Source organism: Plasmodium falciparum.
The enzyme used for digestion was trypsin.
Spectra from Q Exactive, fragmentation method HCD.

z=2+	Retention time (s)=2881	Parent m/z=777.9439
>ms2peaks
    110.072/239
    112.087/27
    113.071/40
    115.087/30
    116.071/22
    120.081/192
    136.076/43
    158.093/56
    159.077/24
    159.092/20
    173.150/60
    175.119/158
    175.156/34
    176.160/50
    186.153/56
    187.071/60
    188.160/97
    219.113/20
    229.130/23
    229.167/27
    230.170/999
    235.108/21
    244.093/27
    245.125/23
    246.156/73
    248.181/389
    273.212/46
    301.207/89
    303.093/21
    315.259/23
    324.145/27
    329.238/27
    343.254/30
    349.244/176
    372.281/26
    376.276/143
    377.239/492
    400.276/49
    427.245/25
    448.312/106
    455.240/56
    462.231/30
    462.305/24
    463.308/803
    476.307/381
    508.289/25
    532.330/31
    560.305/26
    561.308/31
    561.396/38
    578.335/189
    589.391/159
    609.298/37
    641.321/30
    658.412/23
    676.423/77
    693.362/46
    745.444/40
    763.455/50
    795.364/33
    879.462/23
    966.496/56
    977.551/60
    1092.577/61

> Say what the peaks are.
120.081 Imm-F, 230.170 cleaved tag, 349.244 a1+, 376.276 y1+, 377.239 b1+, 448.312 a2+, 463.308 y2+, 476.307 b2+, 561.308 y3-NH3+, 561.396 a3+, 578.335 y3+, 589.391 b3+, 658.412 b4-H2O+, 676.423 b4+, 693.362 y4+, 745.444 b5-H2O+, 763.455 b5+, 879.462 y6+, 966.496 y7+, 977.551 b7+, 1092.577 b8+

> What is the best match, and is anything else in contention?
(tmt)-FVISSVDN(deam)SK(tmt)
Probability: 0.99

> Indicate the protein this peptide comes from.
DNA-directed RNA polymerases I, II, and III subunit RPABC3 (PF3D7_1213700, Q8I5R8), residues 11 to 20.